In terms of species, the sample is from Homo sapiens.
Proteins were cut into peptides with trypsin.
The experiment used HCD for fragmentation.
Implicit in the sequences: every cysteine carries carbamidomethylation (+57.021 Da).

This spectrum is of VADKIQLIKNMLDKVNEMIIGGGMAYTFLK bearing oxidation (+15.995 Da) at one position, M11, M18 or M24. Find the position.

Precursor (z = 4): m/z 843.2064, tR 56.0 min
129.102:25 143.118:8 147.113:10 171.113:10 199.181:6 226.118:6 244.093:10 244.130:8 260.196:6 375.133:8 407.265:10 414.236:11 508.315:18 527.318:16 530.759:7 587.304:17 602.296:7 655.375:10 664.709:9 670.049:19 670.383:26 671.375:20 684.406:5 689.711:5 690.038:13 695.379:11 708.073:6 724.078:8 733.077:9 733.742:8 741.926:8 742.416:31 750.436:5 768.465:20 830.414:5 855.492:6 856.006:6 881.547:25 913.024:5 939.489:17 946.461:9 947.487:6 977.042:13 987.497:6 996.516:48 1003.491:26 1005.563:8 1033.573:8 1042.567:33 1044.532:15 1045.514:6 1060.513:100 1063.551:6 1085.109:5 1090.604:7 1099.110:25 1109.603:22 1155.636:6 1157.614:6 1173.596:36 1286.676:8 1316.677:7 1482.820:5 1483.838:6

So it is M24: VADKIQLIKNMLDKVNEMIIGGGM[+15.9949]AYTFLK. When tested against b18^2 at 1042.567, y10 at 1060.513 and y11 at 1173.596, the placement at M24 holds and the placement at M18 does not. Fits M24, not M11: b18^2 at 1042.567, y10 at 1060.513 and y11 at 1173.596.

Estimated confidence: firm
Annotated peaks: y1-18 129.102; a2 143.118; y1 147.113; b2 171.113; int. NE 244.093; int. DK 244.130; y2 260.196; int. NEM 375.133; y3 407.265; b4 414.236; y4 508.315; b5 527.318; y10^2 530.759; y11^2 587.304; b6 655.375; y5 671.375; b12^2 684.406; b18^3 695.379; b19^3 733.077; b13^2 741.926; y6 742.416; b7 768.465; y22^3 830.414; b15^2 855.492; b8 881.547; y9-64 939.489; y8 946.461; b17^2 977.042; y10-64 996.516; y9 1003.491; b18-18^2 1033.573; b18^2 1042.567; y10 1060.513; b19-17^2 1090.604; b19^2 1099.110; y11-64 1109.603; b20^2 1155.636; y11 1173.596; y12 1286.676; b13 1482.820